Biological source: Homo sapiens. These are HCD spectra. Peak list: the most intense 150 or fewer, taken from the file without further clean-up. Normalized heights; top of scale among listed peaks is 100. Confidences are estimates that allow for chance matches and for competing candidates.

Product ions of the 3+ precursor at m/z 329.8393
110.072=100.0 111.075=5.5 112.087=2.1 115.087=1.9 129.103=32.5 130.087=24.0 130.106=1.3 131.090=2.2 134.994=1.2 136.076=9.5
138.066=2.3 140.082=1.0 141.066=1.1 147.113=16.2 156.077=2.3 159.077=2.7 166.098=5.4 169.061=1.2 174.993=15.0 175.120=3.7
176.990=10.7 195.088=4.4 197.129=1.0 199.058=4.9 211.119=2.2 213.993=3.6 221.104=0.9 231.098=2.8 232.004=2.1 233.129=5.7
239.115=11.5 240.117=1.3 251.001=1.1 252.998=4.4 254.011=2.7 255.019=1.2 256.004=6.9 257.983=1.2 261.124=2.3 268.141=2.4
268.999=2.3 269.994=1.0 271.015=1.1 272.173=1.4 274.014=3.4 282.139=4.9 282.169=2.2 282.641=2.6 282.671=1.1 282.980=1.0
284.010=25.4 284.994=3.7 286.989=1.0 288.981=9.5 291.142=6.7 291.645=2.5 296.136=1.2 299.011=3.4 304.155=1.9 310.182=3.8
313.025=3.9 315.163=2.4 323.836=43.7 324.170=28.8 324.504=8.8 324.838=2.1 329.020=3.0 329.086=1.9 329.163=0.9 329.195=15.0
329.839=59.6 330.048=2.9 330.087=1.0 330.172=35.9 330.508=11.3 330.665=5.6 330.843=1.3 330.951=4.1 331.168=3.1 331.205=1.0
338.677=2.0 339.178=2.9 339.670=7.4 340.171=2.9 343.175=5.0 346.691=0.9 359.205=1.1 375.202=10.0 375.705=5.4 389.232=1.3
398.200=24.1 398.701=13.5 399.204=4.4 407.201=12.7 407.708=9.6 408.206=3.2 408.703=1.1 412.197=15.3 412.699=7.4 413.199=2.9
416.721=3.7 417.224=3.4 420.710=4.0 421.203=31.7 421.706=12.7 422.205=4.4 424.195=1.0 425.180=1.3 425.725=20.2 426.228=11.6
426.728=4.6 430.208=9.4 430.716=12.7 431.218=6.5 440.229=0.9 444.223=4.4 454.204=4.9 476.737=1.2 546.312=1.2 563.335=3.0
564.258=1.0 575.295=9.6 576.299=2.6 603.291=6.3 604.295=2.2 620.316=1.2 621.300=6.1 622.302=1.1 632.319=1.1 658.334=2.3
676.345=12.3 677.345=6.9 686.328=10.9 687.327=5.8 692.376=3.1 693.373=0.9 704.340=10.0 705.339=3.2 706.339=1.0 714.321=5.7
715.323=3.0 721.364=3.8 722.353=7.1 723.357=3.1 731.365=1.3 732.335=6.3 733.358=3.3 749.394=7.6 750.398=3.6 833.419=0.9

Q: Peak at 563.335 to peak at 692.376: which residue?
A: A residue mass of 129.043, that of glutamate (E), matches the observed gap of 129.041.

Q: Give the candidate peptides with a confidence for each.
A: HTGERPYK
Conf.: high, 99%
Also possible: none

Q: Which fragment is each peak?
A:
  110.072 H immonium
  111.075 H immonium M+1
  112.087 R-NH3 immonium
  129.103 y1-H2O
  130.087 y1-NH3
  130.106 y1-H2O M+1
  131.090 y1-NH3 M+1
  136.076 Y immonium
  141.066 int TG-H2O
  147.113 y1
  159.077 int TG
  211.119 a2
  221.104 b2-H2O
  233.129 int PY-CO
  239.115 b2
  240.117 b2 M+1
  261.124 int PY
  268.141 a3
  282.139 b5-H2O++
  282.169 y4++
  282.641 b5-H2O++ M+1
  282.671 y4++ M+1
  291.142 b5++
  291.645 b5++ M+1
  296.136 b3
  323.836 precursor-H2O+++
  324.170 precursor-H2O+++ M+1
  324.504 precursor-H2O+++ M+2
  324.838 precursor-H2O+++ M+3
  329.839 precursor+++
  330.172 precursor+++ M+1
  330.508 precursor+++ M+2
  330.843 precursor+++ M+3
  339.670 b6++
  340.171 b6++ M+1
  343.175 int GER
  346.691 y5++
  375.202 y6++
  375.705 y6++ M+1
  412.197 b7-H2O++
  412.699 b7-H2O++ M+1
  413.199 b7-H2O++ M+2
  416.721 y7-H2O++
  417.224 int RPY
  421.203 b7++
  421.706 b7++ M+1
  422.205 b7++ M+2
  425.180 b4
  425.725 y7++
  426.228 y7++ M+1
  426.728 y7++ M+2
  440.229 int GERP
  444.223 int TGER
  563.335 y4
  564.258 b5-NH3
  692.376 y5
  693.373 y5 M+1
  749.394 y6
  750.398 y6 M+1
  833.419 y7-NH3